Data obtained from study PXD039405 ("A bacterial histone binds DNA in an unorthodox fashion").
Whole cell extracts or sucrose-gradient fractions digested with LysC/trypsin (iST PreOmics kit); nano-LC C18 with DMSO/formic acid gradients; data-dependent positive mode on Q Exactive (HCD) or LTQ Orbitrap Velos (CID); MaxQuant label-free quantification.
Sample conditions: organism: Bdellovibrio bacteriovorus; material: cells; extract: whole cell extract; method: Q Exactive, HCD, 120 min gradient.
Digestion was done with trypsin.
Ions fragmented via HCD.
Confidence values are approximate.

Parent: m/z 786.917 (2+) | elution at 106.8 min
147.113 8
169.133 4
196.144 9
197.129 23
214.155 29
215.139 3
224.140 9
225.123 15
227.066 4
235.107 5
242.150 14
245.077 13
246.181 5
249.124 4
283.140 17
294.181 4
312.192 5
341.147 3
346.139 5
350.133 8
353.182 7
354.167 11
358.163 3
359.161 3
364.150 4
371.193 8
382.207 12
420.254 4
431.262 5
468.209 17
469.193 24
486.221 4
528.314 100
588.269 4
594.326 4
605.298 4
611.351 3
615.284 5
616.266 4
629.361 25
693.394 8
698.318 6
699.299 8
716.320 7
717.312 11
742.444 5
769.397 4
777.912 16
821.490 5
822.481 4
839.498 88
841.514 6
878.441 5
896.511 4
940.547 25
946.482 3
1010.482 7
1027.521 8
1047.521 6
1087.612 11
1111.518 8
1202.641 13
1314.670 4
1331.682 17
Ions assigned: y1 +K = 147.11, y2 +V = 246.18, y4 +GQ = 431.26, y5 +P = 528.31, y6 +T = 629.36, y7 +L = 742.44, y8 +P = 839.50, y8(2+) = 420.25, y9 +T = 940.55, y10 +F = 1087.61, y11 +D = 1202.64, y12 +E = 1331.68, b2 +QL = 242.15, b3 +E = 371.19, b4 +D = 486.22, y6-H2O = 611.35, y8-H2O = 821.49, b2-H2O = 224.14, b2-NH3 = 225.12, b3-H2O = 353.18, b3-NH3 = 354.17, b4-H2O = 468.21, b4-NH3 = 469.19, b5-H2O = 615.28, b5-NH3 = 616.27, b6-H2O = 716.32, b6-NH3 = 717.31, a2 = 214.16, prec-H2O(2+) = 777.91, LT-H2O internal = 197.13, LT internal = 215.14, ED-H2O internal = 227.07, ED internal = 245.08, FT internal = 249.12, PGQ internal = 283.14, TPL-H2O internal = 294.18, TPL internal = 312.19, DFT-H2O internal = 346.14, LED internal = 358.16, DFT internal = 364.15, PGQV internal = 382.21, PLTPGQ internal = 594.33
Interpretation: QLEDFTPLTPGQVK (99%)
Intensity explained: 83%; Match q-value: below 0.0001; Protein: Cysteine--tRNA ligase (cysS, Q6MKR7); Position in protein: 11-24; Organism: Bdellovibrio bacteriovorus; Neutral mass: 1571.819 Da